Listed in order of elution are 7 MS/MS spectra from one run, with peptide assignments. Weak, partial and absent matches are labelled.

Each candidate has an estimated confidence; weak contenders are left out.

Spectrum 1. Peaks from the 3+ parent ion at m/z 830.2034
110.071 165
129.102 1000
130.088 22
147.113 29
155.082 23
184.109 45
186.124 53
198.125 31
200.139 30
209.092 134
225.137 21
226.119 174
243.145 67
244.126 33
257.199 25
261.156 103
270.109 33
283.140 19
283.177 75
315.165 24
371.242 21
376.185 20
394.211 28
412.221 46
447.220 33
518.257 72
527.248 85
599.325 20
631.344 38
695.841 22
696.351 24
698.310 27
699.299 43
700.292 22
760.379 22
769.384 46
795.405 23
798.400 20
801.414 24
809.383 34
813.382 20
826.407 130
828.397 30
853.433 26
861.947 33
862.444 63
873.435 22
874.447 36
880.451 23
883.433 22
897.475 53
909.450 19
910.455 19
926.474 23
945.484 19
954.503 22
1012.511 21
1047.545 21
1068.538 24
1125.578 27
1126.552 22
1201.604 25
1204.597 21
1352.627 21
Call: not identified

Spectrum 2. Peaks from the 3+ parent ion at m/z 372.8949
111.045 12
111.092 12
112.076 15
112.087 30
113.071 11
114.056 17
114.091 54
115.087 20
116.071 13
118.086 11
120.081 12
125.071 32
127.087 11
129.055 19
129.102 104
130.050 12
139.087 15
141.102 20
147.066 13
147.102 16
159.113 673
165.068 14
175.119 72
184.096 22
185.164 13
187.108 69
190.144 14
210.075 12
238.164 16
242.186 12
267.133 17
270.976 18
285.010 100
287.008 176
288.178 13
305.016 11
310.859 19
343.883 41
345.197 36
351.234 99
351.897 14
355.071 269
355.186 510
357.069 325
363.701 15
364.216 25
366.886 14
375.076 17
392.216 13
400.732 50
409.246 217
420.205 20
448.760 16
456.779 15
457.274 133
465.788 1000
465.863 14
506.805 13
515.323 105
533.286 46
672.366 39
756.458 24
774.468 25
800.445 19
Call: SVLKRLMNR - 99%
Explained intensity: 53%
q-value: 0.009
Fragment annotation: immonium R-NH3 112.087; a2 159.113; y1 175.119; b2 187.108; int(LK) 242.186; y7+++ 310.859; y8+++ 343.883; y5++ 345.197; y6-NH3++ 400.732; y6++ 409.246; y3 420.205; y7-NH3++ 457.274; y7++ 465.788; y8-NH3++ 506.805; y8++ 515.323; y4 533.286; y5-NH3 672.366

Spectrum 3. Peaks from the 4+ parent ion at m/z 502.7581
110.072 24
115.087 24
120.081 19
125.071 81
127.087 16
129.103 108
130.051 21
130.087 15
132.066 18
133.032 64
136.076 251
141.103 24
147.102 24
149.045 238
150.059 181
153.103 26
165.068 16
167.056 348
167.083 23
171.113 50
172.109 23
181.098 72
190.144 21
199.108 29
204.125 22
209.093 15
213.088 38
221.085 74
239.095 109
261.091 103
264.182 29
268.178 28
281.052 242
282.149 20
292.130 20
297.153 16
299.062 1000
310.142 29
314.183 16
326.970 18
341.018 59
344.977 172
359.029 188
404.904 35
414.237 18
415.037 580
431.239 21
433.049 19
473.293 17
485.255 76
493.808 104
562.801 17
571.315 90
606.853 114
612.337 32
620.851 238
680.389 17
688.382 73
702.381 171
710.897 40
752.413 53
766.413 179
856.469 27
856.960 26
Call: KRPSAPFRSNVYQPTEM - 90%
Explained intensity: 23%
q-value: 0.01
Fragment annotation: immonium F 120.081; immonium Y 136.076; y1 150.059; y2-H2O 261.091; b2-NH3 268.178; b8+++ 314.183; b11+++ 414.237; b10-NH3++ 562.801; b10++ 571.315; b11-NH3++ 612.337; b11++ 620.851; b12++ 702.381; b13++ 766.413

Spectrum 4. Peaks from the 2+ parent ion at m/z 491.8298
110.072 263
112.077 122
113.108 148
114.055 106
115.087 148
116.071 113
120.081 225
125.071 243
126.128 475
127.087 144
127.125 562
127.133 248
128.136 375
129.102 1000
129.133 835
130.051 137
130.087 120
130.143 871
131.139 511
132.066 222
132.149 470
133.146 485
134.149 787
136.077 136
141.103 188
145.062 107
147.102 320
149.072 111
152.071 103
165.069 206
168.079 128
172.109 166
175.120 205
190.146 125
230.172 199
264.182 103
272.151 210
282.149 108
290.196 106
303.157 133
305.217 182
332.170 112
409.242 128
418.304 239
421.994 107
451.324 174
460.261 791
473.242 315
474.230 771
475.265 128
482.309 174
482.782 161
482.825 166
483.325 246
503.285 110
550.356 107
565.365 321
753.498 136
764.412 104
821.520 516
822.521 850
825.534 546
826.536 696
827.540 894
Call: unassigned

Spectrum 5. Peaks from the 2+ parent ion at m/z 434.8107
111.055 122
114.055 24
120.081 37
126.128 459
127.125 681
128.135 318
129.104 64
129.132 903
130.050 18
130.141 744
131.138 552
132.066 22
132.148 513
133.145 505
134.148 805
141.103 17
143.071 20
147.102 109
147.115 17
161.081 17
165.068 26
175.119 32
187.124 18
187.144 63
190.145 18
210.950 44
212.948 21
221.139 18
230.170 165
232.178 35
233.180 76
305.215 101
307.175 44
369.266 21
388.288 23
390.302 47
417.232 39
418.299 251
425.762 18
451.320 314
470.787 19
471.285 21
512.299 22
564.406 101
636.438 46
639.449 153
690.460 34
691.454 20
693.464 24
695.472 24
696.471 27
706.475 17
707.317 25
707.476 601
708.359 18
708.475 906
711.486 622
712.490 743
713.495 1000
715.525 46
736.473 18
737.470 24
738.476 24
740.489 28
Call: unidentified

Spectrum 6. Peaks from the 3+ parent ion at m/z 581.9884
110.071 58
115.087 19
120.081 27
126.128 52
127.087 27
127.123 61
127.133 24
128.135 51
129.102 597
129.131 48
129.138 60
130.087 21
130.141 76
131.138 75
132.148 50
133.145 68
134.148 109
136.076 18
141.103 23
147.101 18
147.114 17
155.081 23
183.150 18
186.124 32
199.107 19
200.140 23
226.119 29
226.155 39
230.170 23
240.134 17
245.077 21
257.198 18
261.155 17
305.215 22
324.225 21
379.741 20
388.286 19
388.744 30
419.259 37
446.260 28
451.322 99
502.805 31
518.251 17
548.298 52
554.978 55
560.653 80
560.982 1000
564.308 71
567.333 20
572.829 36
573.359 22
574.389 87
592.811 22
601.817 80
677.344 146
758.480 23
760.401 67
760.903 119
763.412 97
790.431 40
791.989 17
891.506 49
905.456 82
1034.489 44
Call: no confident match

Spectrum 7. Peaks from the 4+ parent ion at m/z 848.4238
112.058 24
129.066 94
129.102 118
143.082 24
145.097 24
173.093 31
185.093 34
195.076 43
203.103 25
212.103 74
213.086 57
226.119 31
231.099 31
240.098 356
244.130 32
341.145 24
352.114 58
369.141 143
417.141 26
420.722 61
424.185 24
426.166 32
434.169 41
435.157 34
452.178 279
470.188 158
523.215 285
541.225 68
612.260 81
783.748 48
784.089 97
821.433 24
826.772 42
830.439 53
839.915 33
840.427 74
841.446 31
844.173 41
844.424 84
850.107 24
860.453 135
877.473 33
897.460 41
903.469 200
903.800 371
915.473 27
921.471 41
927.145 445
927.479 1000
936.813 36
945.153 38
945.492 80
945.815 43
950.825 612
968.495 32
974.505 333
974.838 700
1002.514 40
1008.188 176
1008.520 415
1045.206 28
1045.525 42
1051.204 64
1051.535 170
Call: no peptide assigned

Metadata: The sample was obtained from Homo sapiens. Sample details: strain: BT245; material: cells; genotype: H3K27M mutant (parental); health: diffuse midline glioma, H3K27-altered; treatment: untreated; medium: tumour stem medium; extract: HLA class I immunoprecipitation (W6/32). Protease: none. Instrument: Orbitrap Exploris 480 (fragmentation by HCD).